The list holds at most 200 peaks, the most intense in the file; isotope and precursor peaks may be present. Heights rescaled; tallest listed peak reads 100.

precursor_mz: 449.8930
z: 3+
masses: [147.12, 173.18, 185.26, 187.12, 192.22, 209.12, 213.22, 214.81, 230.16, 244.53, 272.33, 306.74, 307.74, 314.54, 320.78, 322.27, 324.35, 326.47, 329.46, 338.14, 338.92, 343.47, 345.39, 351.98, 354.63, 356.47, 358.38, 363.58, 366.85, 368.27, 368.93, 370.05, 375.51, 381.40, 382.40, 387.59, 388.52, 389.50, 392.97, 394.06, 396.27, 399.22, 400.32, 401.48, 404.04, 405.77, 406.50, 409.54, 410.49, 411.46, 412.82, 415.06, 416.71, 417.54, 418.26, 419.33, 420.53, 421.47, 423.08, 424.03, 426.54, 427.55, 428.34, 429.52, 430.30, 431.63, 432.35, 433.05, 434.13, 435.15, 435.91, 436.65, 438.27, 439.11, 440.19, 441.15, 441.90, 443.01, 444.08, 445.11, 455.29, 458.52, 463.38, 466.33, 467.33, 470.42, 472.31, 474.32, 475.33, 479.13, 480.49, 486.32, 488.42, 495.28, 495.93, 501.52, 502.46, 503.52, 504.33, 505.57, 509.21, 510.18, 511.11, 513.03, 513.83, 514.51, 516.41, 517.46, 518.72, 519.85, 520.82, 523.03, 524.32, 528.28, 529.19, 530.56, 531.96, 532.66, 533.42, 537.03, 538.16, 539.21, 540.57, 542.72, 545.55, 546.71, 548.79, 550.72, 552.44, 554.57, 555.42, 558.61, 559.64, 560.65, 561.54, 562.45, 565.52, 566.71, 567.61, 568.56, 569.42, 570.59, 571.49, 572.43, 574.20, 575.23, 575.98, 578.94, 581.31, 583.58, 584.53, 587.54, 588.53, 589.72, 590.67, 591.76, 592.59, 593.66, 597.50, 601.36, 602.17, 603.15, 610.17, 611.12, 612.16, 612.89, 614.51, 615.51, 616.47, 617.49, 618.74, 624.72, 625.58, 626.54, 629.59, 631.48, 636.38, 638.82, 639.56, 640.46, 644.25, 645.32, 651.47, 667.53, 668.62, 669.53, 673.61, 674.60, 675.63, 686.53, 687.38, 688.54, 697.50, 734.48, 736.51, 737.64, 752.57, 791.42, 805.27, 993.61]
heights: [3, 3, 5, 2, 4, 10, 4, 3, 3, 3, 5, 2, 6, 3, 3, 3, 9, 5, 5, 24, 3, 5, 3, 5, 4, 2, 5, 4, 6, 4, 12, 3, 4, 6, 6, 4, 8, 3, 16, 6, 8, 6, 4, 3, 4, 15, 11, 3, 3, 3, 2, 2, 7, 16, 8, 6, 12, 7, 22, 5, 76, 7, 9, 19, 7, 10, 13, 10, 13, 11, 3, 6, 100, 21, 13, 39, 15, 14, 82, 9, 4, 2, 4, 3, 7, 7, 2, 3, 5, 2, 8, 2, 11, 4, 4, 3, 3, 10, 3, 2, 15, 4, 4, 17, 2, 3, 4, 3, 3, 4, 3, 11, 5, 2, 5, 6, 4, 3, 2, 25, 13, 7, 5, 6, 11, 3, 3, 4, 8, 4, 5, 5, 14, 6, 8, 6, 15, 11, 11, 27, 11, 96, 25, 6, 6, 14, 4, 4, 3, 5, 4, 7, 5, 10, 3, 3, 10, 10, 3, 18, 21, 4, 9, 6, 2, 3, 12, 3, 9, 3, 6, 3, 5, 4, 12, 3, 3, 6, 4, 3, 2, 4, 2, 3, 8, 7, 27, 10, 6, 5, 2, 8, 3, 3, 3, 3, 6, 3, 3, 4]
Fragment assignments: y10++ = 570.59, precursor-H2O+++ = 444.08, y11+++ = 426.54, b10++ = 537.03, b6++ = 338.14, b4 or b8++ = 423.08, b11++ = 601.36, y9++ = 513.03, y7++ = 405.77, b2 = 209.12, y5 = 616.47, b9++ = 480.49, y1 = 147.12, y5 13C = 617.49
Rank 1: AHDVDHGINLEK
Reliability: confident, 99%
Modifications: none
Calculated mass: 1346.6579 Da
Mass error: -0.5 ppm
Bond coverage: 9 of 11

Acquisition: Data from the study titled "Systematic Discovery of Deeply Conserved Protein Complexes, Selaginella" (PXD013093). The material is from Selaginella moellendorffii. Enzymatic digestion was performed using trypsin. Acquired on Orbitrap Fusion Lumos. Low-resolution MS/MS; allow 0.5 m/z on fragment masses.